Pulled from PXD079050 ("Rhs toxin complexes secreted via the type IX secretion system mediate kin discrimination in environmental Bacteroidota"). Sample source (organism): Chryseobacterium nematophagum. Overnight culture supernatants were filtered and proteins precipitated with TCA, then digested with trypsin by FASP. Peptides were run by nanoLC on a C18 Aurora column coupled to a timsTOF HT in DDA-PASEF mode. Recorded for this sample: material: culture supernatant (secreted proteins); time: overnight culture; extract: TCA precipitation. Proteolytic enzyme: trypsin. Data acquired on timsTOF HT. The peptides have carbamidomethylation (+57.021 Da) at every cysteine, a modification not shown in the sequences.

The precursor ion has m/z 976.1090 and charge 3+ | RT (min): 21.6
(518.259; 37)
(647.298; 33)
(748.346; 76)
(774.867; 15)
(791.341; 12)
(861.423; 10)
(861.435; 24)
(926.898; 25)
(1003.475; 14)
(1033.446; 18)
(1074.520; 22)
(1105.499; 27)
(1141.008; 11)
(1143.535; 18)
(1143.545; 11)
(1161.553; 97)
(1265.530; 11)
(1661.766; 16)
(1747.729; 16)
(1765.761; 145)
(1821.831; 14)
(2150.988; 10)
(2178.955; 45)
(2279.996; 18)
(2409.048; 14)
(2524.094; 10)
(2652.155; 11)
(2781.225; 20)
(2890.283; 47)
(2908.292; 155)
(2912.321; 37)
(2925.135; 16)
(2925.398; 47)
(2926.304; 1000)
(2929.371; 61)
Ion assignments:
518.259,y4
647.298,y5
748.346,y6
861.435,y7
1105.499,y9
1265.530,y10
791.341,y13++
1765.761,y15
926.898,y16++
1003.475,b10
1074.520,b11
1161.553,b12
1661.766,b17
1821.831,b18
1033.446,b20++
2178.955,b21
2279.996,b22
2409.048,b23
1747.729,y15-H2O
1143.535,b12-H2O
2926.304,prec
Putative peptide: TKINNNSSGSASPSTTNCEDITENQEK [good, 90%]
Molecular formula: C114H188N36O52S
Calculated monoisotopic mass: 2925.2894 Da
Precursor mass error: +5.4 ppm
Matched intensity: 78%
Bonds covered: 10 of 26
Protein: Streptolysin O (D1632_04105, A0A3M7LGB3)
Residues: 50-76
Organism: Chryseobacterium nematophagum
Neutral mass: 2925.305 Da